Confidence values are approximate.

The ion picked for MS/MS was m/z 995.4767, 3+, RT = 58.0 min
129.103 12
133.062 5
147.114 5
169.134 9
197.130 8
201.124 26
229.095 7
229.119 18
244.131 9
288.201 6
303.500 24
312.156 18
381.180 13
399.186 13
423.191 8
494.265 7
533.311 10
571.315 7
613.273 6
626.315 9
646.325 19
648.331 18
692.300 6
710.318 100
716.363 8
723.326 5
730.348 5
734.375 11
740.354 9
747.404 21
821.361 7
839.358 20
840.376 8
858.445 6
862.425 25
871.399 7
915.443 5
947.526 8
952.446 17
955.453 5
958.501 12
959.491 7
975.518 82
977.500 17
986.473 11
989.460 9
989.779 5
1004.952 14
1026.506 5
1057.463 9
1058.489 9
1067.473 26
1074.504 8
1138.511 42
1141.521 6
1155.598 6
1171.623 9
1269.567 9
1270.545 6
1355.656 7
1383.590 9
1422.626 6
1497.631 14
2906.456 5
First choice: DIVDKYQIPIDSINTMADLEPW(kyn)M(ox)EK
Assignment confidence: 0.90
PTMs: oxidation to kynurenine on W22 and oxidation on M23 | Monoisotopic mass: 2983.4195 Da | Mass error: -3.8 ppm | Matched intensity: 60% | Bonds covered: 14 of 24
Assigned peaks:
147.11 → y1 +K
423.19 → y3 +M(ox)E
613.27 → y4 +W(kyn)
710.32 → y5 +P
839.36 → y6 +E
952.45 → y7 +L
1067.47 → y8 +D
1138.51 → y9 +A
1269.57 → y10 +M
229.12 → b2 +DI
571.32 → b5 +VDK
734.38 → b6 +Y
862.43 → b7 +Q
975.52 → b8 +I
858.45 → b15(2+)
959.49 → b17(2+) +MA
129.10 → y1-18
646.33 → y5-64
692.30 → y5-18
821.36 → y6-18
716.36 → b6-18
958.50 → b8-17
915.44 → b16-17(2+)
201.12 → a2
947.53 → a8
989.46 → p-18(3+)
244.13 → DK internal
533.31 → KYQI internal

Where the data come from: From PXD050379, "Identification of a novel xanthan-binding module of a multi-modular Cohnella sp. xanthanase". Sample origin: Cohnella sp. The sample: strain: 56 VKM B-36720; genome: JAZDQE000000000; material: culture supernatant (secretome); extract: in-gel tryptic digest. The sample was digested using trypsin. These are HCD spectra acquired on Q Exactive HF.